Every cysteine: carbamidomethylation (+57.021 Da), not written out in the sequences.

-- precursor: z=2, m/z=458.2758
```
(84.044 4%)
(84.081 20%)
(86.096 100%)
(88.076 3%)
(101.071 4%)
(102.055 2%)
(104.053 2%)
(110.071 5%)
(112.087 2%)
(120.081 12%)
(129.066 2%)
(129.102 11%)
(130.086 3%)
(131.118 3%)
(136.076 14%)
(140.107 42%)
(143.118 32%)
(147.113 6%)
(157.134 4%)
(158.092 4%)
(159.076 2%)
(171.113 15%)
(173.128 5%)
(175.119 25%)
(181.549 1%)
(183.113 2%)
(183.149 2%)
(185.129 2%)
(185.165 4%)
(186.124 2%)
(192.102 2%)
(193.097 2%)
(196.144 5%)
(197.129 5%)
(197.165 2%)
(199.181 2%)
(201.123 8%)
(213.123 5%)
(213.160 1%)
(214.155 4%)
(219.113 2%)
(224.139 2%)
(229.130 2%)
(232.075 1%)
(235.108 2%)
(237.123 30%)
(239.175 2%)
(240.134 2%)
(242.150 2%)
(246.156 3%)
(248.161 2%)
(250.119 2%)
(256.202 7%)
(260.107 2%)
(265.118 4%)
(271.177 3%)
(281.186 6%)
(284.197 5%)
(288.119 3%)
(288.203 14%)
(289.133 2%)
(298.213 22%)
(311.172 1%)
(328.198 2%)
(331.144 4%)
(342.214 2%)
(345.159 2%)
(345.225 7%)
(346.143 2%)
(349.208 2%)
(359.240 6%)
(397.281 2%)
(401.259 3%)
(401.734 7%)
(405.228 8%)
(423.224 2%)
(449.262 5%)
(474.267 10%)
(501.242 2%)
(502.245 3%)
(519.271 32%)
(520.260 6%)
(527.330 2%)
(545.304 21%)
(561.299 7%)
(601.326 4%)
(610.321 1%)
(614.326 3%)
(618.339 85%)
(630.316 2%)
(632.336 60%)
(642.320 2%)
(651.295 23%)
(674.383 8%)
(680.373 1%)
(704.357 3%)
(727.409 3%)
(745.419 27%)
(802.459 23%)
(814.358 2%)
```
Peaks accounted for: y1 +R (175.119) | y2 +L (288.203) | y3 +A (359.240) | y4 +C (519.271) | y5 +V (618.339) | y6 +K(+56.03) (802.459) | y6(2+) (401.734) | b2 +LK(+56.03) (298.213) | b3 +V (397.281) | y1-NH3 (158.092) | y2-NH3 (271.177) | y3-NH3 (342.214) | y4-NH3 (502.245) | b2-NH3 (281.186) | internal-VCA (331.144) | internal-CAL (345.159) | immonium L/I (86.096) | immonium R-NH3 (112.087)
Peptide call: LK(+56.03)VCALR
Confidence: high
Modifications: propionylation on K2
Chemical formula: C40H74N12O10S
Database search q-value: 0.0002

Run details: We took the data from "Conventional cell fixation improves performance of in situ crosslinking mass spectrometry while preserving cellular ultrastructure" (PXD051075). Organisms in this study: Escherichia coli and Homo sapiens. Experimental condition: strain: A549; material: cells; treatment: 4% formaldehyde fixation; dose: 1 mM labeling reagent; time: 30 min labeling; medium: Ham's F-12K with 10% FBS. The proteins had been digested by trypsin. The measurements used Orbitrap Eclipse as the mass spectrometer and HCD for fragmentation.